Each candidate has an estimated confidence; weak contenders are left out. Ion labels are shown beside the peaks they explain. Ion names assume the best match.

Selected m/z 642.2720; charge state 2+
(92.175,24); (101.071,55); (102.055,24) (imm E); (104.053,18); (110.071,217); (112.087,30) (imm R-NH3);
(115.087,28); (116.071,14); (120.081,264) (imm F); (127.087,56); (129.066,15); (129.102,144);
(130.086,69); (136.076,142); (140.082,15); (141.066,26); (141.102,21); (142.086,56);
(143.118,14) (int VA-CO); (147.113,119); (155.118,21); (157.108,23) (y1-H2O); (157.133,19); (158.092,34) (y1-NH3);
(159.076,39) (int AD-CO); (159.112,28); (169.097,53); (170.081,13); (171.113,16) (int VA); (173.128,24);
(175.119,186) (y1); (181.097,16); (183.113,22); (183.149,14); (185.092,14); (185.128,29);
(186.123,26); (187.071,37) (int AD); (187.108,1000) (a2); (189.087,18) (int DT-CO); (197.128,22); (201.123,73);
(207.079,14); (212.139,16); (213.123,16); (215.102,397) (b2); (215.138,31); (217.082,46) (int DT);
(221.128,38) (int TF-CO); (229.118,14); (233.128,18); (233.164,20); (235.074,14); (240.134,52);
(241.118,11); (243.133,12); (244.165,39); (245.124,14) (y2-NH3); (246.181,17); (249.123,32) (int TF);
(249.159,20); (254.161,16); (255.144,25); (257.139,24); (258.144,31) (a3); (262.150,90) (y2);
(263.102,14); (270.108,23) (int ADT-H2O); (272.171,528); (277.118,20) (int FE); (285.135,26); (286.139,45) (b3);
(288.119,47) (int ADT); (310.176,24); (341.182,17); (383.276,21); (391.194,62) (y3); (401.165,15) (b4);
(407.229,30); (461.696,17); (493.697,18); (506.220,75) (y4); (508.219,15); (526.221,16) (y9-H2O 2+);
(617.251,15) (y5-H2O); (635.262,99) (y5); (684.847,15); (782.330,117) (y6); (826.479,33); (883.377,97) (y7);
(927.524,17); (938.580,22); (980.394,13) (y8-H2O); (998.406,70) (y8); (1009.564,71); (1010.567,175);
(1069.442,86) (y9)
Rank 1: DVADTFEDESR, secure
Mods: none
Elemental formula: C52H78N14O24
Calculated mass: 1282.5313 Da
Matched intensity: 53%
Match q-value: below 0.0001
Protein's organism: Aliivibrio salmonicida
Observed mass: 1282.529 Da

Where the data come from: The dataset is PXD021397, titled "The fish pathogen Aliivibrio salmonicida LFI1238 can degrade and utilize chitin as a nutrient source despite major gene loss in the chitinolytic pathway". Organism: Aliivibrio salmonicida LFI1238. The sample: strain: LFI1238; medium: minimal medium with 1% beta-chitin as sole carbon source; time: mid-exponential phase. Enzymatic digestion was performed using trypsin. Setup: Q Exactive, HCD.